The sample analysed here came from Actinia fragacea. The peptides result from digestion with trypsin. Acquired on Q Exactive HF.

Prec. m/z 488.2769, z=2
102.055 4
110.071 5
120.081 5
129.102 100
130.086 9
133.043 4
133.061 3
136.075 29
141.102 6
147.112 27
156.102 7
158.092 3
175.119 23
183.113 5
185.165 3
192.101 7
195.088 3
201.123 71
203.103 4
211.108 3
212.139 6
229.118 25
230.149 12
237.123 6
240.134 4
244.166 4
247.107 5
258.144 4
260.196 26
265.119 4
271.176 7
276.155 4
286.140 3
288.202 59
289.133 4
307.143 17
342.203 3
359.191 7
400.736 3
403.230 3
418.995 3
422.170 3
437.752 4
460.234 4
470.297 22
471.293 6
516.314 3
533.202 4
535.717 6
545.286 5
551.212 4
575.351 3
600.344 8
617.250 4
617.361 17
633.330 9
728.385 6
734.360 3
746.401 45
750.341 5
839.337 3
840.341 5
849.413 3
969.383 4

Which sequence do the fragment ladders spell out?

A precursor at m/z 488.2769 with charge 2+ means a neutral mass of 974.539 Da.

Series: y; read from: C-terminus; start: water plus a proton (19.018):
y1 175.119: +156.101 = R
y2 288.202: +113.083 = L/I
y3 403.230: +115.028 = D
y4 516.314: +113.084 = L/I
y5 617.361: +101.047 = T
y6 746.401: +129.040 = E
Intact peptide (MH+) less the final y ion: 229.15 = a gap consistent with K + T

Stepping through the b ions from the N-terminus, beginning from a proton (1.007):
b2 230.149: +229.142 = a gap consistent with K + T
b3 359.191: +129.042 = E

The steps fix [229.142]ETLDLR, where a mass stands for residues that they leave open. L = Leu or Ile.

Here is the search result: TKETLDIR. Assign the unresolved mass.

229.142 = TK (calculated 229.143)
The peptide's calculated mass is 974.540 Da.

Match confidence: 0.99
Fragment ions:
y1 +R	175.119
y2 +I	288.202
y3 +D	403.230
y4 +L	516.314
y5 +T	617.361
y6 +E	746.401
y7++ +K	437.752
b2 +TK	230.149
b3 +E	359.191
y1-NH3	158.092
y2-NH3	271.176
y6-H2O	728.385
b2-H2O	212.139
internal LDI	342.203
imm E	102.055